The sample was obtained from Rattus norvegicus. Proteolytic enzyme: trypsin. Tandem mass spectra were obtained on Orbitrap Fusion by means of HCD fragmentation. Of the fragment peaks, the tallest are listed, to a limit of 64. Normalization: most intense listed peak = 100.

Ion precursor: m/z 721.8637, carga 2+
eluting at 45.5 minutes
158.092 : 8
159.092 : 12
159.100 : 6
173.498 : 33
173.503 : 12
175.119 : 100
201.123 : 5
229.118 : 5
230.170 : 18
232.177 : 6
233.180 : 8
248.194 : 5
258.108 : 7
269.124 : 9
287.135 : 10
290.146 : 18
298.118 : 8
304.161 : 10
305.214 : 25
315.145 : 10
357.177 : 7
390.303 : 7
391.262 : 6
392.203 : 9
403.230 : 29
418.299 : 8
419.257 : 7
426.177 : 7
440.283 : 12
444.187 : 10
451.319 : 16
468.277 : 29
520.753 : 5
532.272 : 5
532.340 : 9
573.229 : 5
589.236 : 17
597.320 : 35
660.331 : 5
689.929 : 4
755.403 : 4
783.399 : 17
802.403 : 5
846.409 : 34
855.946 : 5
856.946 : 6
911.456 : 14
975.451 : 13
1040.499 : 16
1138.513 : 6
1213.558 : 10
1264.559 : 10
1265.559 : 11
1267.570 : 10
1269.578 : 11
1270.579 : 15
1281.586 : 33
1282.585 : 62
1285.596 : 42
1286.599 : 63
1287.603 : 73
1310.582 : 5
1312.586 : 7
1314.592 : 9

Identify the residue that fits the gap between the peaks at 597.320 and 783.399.
Measured gap 186.079 versus residue mass 186.079: a match to tryptophan (W).

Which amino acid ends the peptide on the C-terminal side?
Arginine (R).

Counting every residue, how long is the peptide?
It has 8 residues.

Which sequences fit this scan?
[TMTpro]-YEWQEVER 99%

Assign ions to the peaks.
158.092 -> y1-NH3+, 159.092 -> immonium W, 175.119 -> y1+, 287.135 -> y2-NH3+, 304.161 -> y2+, 305.214 -> cleaved tag, 357.177 -> internal-QEV, 403.230 -> y3+, 426.177 -> internal-EWQ-H2O, 440.283 -> a1+, 444.187 -> internal-EWQ, 468.277 -> b1+, 532.272 -> y4+, 573.229 -> internal-EWQE, 597.320 -> b2+, 660.331 -> y5+, 755.403 -> a3+, 783.399 -> b3+, 846.409 -> y6+, 911.456 -> b4+, 975.451 -> y7+, 1040.499 -> b5+

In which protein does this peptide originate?
Cyclin-dependent kinase inhibitor 1B (Cdkn1b, A0ABK0LCD0), residues 89 to 96.

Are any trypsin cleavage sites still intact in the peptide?
Zero missed sites.